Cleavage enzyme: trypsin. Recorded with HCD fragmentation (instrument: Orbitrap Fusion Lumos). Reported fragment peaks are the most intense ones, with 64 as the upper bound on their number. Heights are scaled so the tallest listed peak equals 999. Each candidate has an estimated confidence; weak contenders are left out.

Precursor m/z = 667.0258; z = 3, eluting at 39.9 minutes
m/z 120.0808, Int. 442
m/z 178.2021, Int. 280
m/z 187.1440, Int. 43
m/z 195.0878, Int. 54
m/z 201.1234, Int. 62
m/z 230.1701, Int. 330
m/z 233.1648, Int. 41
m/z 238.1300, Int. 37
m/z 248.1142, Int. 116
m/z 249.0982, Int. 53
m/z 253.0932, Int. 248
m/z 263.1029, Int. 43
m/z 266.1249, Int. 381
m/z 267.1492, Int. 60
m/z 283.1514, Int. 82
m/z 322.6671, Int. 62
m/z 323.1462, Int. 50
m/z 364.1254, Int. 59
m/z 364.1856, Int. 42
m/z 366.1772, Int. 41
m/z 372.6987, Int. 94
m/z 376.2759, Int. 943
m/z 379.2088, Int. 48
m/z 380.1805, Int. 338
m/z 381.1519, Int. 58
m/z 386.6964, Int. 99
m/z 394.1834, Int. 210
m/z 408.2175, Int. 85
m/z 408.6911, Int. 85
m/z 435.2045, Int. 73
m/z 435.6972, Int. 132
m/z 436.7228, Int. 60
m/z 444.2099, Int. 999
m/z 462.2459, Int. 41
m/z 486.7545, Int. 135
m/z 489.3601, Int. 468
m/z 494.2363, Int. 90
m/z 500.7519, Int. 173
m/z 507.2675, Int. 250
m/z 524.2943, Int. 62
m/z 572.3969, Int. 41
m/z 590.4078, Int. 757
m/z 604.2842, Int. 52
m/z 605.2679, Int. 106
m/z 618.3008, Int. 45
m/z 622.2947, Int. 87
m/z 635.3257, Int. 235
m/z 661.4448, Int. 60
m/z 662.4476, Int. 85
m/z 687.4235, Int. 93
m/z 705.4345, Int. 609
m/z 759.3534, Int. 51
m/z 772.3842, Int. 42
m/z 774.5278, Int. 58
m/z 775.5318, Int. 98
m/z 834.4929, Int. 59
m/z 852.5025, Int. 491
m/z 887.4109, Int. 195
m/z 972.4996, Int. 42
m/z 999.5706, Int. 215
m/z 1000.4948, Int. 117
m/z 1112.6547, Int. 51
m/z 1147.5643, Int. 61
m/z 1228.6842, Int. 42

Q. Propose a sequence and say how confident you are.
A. AGHQLQHDLFFDTLK(+229.16)
Probability: 0.99
Alternatives: nothing close

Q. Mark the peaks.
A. 444.2099 b8 2+; 376.2759 y1; 590.4078 y3; 705.4345 y4; 852.5025 y5; 489.3601 y2; 120.0808 immonium F; 266.1249 b3; 230.1701 intact tag; 507.2675 b5; 253.0932 internal HD; 635.3257 b6; 999.5706 y6; 394.1834 b4; 887.4109 b8; 500.7519 b9 2+; 435.6972 b8-NH3 2+; 1000.4948 b9; 248.1142 b3-H2O; 386.6964 b7 2+; 687.4235 y4-H2O; 494.2363 internal LQHD; 435.2045 b8-H2O 2+; 1147.5643 b10; 834.4929 y5-H2O; 381.1519 internal QHD; 195.0878 internal GH; 1112.6547 y7; 323.1462 internal GHQ; 379.2088 internal HQL; 618.3008 b6-NH3; 263.1029 internal FD; 972.4996 a9; 772.3842 b7; 366.1772 internal HDL; 572.3969 y3-H2O; 238.1300 a3

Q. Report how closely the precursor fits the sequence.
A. The calculated m/z equals 667.0248; accordingly, the error equals +1.5 ppm.